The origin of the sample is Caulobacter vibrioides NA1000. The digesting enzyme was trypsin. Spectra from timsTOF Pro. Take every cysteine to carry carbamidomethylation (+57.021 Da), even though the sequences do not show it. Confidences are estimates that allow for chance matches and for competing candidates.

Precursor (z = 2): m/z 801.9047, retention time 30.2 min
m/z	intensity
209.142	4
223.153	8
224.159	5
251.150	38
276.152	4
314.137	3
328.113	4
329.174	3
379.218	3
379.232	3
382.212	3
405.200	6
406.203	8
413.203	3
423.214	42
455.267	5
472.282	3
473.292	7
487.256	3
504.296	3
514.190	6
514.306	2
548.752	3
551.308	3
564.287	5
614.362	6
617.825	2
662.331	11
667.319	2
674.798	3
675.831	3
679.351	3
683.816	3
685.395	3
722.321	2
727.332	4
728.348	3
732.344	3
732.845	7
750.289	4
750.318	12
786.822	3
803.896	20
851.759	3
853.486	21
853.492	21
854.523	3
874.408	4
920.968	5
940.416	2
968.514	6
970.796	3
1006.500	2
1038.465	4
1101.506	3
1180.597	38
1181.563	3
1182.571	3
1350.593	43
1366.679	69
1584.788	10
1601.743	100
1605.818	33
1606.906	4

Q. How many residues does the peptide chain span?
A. It contains 15 residues.

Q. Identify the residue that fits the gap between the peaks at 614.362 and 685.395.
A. They sit 71.033 apart, and that matches alanine (A) (residue mass 71.037).

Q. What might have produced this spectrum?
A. HVWPDDPAAAAPVTR - high

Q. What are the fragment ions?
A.
a2+ 209.142
PDD internal 328.113
b3-H2O+ 405.200
b3+ 423.214
y4-NH3+ 455.267
y4+ 472.282
WPDD internal 514.190
y6+ 614.362
y7+ 685.395
a6+ 722.321
b6+ 750.318
y9+ 853.492
y10+ 968.514
y12+ 1180.597
y13+ 1366.679